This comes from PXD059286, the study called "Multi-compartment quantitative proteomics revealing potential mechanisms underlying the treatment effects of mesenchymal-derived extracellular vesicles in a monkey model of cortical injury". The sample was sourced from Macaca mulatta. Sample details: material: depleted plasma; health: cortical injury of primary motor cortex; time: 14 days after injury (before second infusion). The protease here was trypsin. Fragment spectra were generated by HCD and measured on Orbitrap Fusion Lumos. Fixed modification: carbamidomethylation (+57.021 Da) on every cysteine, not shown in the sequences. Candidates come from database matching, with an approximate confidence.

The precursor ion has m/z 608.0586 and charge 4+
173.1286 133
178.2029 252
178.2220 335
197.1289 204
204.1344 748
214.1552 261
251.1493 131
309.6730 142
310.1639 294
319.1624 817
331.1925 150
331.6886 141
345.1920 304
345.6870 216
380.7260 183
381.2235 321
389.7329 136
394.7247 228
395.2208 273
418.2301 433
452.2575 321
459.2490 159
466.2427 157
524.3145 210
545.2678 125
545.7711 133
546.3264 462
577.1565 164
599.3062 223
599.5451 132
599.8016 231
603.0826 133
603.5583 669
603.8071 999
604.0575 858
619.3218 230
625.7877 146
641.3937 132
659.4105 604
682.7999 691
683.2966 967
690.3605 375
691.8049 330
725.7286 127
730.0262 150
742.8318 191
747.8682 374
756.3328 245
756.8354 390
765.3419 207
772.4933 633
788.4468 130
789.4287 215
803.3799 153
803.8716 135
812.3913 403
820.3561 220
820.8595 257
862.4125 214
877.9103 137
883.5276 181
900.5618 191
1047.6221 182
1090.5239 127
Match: QLKEHAVEGDCDFQLLKVN[+0.9840]GK
Estimated confidence: high, 99%
Other possibilities: none
Mods: deamidation on N19 | Matched intensity: 78% | Bond coverage: 11 of 20 | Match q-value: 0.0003
Assignments: 603.8071 = parent-NH3^4+; 683.2966 = b12-NH3^2+; 604.0575 = parent-NH3^4+ M+1; 319.1624 = y3; 204.1344 = y2; 682.7999 = b12-H2O^2+; 603.5583 = parent-H2O^4+; 772.4933 = y7; 659.4105 = y6; 546.3264 = y5; 418.2301 = y4; 812.3913 = y14^2+; 756.8354 = b13-H2O^2+ M+1; 690.3605 = b6-NH3; 747.8682 = y13^2+; 691.8049 = b12^2+; 345.1920 = b6-H2O^2+; 310.1639 = b5-NH3^2+; 395.2208 = b7-NH3^2+; 214.1552 = a2; 820.8595 = b14-NH3^2+; 756.3328 = b13-H2O^2+; 619.3218 = b5-NH3; 394.7247 = b7-H2O^2+; 820.3561 = b14-H2O^2+; 345.6870 = b6-NH3^2+; 789.4287 = b7-NH3; 524.3145 = y9^2+; 765.3419 = b13^2+; 900.5618 = y8; 1047.6221 = y9; 883.5276 = y8-NH3; 459.2490 = b8-H2O^2+; 466.2427 = int KEHA; 803.3799 = y14-H2O^2+; 730.0262 = y19^3+; 309.6730 = b5-H2O^2+; 803.8716 = y14-NH3^2+; 545.7711 = b10-H2O^2+ M+1; 788.4468 = b7-H2O; 1090.5239 = b10-NH3; 545.2678 = b10-H2O^2+